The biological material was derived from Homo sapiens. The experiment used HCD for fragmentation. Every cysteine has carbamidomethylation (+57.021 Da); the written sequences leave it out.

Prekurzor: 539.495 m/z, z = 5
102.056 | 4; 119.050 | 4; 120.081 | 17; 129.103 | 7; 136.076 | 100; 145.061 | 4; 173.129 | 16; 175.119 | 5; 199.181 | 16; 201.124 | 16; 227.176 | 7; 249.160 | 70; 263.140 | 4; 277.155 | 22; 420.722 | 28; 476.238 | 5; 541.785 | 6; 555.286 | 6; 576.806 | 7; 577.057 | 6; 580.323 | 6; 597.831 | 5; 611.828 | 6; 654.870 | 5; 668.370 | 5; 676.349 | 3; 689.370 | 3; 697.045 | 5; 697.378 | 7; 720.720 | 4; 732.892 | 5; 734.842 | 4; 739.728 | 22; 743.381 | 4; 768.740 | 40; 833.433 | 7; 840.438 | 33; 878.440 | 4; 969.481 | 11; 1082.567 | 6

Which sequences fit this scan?
YLLSGAGEHLKTDLLLEPYNKYR
Chance of being right: 99%

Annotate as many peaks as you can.
175.119	y1
580.323	y4
743.381	y5
840.438	y6
420.722	y6++
969.481	y7
1082.567	y8
541.785	y8++
654.870	y10++
697.045	y17+++
720.720	y18+++
739.728	y19+++
768.740	y20+++
277.155	b2
476.238	y7-H2O++
576.806	b11-NH3++
249.160	a2
145.061	SG internal
173.129	LS-CO internal
199.181	LL-CO internal
201.124	LS internal
227.176	LL internal
102.056	immonium E
136.076	immonium Y
697.378	y17+++ isotope

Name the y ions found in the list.
y1, y4, y5, y6, y7, y8, y10, y17, y18, y19 and y20.

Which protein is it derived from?
Myosin-9 (MYH9, P35579), residues 279 to 301.

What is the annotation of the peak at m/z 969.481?
The peak at m/z 969.481 comes from y7, that is, the last 7 residues (EPYNKYR), charge 1+.